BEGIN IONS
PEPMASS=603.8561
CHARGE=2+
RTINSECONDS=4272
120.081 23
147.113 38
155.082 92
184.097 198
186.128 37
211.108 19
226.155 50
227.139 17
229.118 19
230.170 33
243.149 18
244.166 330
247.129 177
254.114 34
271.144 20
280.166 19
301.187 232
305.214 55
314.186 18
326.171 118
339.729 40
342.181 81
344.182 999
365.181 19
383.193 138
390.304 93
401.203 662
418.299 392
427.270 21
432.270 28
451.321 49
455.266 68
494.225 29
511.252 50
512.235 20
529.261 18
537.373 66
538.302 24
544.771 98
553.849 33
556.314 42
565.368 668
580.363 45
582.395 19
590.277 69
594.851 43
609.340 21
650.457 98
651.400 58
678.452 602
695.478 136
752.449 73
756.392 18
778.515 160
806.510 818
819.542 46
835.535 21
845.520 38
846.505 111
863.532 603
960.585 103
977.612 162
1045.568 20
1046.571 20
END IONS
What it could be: {"[+304.2071]-LIFQGPLD": "90%", "[+304.2071]-LFIQGPLD": "5%"}
The peaks leave doubt about the order of one residue pair.
PTMs: a TMTpro tag on the N-terminus | Backbone bonds with an ion: 5 of 7 | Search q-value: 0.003 | Residues whose order the peaks leave open: I2-F3, L7-D8
Annotated peaks (first sequence): 120.08 -> immonium F, 155.08 -> int. GP, 229.12 -> y2-H2O, 247.13 -> y2, 305.21 -> tag ion, 326.17 -> y3-H2O, 344.18 -> y3, 383.19 -> y4-H2O, 390.30 -> a1, 401.20 -> y4, 418.30 -> b1, 511.25 -> y5-H2O, 512.24 -> y5-NH3, 529.26 -> y5, 594.85 -> p-H2O++, 650.46 -> a3, 678.45 -> b3, 778.52 -> a4, 806.51 -> b4, 835.54 -> a5, 845.52 -> b5-H2O, 846.51 -> b5-NH3, 863.53 -> b5, 960.59 -> b6

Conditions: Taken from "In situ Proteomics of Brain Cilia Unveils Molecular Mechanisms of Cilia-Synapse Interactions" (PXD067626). Sample organism: Mus musculus. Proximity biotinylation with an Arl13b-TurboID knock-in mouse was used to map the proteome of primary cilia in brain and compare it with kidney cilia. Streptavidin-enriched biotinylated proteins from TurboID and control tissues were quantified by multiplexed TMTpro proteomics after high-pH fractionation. The sample: extract: streptavidin-enriched biotinylated proteins; fraction: fraction 7. The digestion used trypsin. Precursor fragmentation: HCD.